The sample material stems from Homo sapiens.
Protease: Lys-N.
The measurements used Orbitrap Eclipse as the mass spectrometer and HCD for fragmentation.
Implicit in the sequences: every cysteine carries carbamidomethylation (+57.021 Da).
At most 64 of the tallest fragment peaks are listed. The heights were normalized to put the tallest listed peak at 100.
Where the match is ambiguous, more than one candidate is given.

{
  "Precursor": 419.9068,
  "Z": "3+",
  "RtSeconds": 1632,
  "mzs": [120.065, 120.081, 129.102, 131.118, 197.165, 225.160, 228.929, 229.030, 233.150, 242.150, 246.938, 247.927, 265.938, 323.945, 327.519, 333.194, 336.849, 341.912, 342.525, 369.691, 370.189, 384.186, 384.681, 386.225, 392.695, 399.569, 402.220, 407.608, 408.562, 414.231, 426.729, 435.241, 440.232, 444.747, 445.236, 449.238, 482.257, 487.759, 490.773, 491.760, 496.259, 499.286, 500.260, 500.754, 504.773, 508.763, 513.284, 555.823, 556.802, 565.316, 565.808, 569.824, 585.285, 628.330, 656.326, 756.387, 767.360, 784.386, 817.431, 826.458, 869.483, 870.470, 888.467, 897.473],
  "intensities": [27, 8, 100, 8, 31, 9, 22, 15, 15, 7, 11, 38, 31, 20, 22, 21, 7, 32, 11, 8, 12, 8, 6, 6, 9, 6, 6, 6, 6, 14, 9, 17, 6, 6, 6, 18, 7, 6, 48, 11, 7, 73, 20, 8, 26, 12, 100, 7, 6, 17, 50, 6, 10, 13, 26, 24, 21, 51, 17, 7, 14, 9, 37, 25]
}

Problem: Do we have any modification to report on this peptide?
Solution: Modifications to report: none.

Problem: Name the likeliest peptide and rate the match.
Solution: KIQELQEKLE
Estimated confidence: 0.95

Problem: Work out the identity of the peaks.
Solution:
225.160	b2-NH3
414.231	precursor-NH3^3+
426.729	b7-NH3^2+
435.241	b7^2+
482.257	b4-NH3
490.773	b8-NH3^2+
499.286	b4
500.260	y8-NH3^2+
508.763	y8^2+
555.823	b9^2+
556.802	y9-NH3^2+
565.316	y9^2+
628.330	y5-H2O
869.483	b7
870.470	y7-H2O
888.467	y7

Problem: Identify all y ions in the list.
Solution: y7, y8 and y9.

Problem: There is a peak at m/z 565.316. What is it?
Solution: At m/z 565.316 the ion is y9^2+, which denotes the last 9 residues (IQELQEKLE), charge 2+.

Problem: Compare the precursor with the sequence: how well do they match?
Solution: The calculated m/z is 419.9065, so the error is +0.8 ppm.